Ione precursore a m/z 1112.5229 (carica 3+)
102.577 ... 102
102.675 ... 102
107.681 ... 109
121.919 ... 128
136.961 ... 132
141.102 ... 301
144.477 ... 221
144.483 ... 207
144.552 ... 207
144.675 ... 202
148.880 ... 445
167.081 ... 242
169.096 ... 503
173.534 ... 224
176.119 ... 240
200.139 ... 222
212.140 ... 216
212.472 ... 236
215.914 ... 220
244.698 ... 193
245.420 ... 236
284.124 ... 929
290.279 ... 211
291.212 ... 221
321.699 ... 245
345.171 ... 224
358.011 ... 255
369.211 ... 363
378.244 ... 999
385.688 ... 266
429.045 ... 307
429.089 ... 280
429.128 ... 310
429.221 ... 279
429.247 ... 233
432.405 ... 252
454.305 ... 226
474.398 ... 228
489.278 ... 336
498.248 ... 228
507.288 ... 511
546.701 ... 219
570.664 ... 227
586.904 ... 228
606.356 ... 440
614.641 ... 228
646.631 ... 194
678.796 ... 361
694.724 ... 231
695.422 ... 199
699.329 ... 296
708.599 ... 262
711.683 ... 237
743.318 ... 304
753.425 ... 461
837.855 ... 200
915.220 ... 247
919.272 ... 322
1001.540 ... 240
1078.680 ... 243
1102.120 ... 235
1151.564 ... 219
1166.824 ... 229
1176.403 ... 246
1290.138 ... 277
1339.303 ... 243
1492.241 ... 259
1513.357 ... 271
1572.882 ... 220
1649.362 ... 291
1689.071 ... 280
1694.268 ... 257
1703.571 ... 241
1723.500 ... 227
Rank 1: (itraq4)-SH(cam)C(cam)IAEVENDEM(ox)PADLPSLAADFVESK(itraq4)
Match confidence: very low
Could also be: (itraq4)-SH(cam)C(cam)IAEVENDEMP(ox)ADLPSLAADFVESK(itraq4) [very low]; (itraq4)-SH(cam)C(cam)IAEVENDEMPADLP(ox)SLAADFVESK(itraq4) [very low]
The site of the modification is ambiguous.
Measured neutral mass: 3334.547 Da
Ion assignments for the leading candidate: [(284.124, "internal PAD"), (291.212, "y1"), (369.211, "internal PSLA"), (378.244, "y2"), (385.688, "b5++"), (489.278, "y3-H2O"), (507.288, "y3"), (606.356, "y4"), (678.796, "b10++"), (699.329, "b4"), (743.318, "b11++"), (753.425, "y5")]

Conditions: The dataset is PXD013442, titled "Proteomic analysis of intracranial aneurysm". Organism: Homo sapiens. Sample details: material: brain vessel tissue; groups in itraq mix: control and three intracranial aneurysm subgroups (pooled). Enzymatic digestion was performed using trypsin. The spectra come from LTQ Orbitrap, and fragmentation was by HCD.